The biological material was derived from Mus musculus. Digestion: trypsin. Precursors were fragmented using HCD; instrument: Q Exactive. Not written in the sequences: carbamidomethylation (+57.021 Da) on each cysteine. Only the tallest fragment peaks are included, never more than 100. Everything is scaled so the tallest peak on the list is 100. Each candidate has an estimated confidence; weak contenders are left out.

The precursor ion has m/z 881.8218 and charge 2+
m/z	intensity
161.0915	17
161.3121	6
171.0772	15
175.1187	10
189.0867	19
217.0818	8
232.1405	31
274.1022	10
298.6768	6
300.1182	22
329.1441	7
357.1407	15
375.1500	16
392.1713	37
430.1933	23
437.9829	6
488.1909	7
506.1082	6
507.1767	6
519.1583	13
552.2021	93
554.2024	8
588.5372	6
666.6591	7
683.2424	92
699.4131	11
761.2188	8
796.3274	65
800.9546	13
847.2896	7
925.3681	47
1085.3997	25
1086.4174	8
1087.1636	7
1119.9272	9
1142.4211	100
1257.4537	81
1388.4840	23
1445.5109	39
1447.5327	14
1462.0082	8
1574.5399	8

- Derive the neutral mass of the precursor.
  Using (m/z − 1.00728) × 2, the mass is 1761.629 Da.

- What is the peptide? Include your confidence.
  TSEGMDGCELMCCGR, 0.99

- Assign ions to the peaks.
  y9 1142.4211
y4 552.2021
y5 683.2424
y10 1257.4537
y6 796.3274
y7 925.3681
y12 1445.5109
y3 392.1713
y2 232.1405
y8 1085.3997
y11 1388.4840
b3-18 300.1182
b2 189.0867
a2 161.0915
b4 375.1500
b4-18 357.1407
b2-18 171.0772
y1 175.1187
internal-SEG 274.1022
internal-SE 217.0818
y13 1574.5399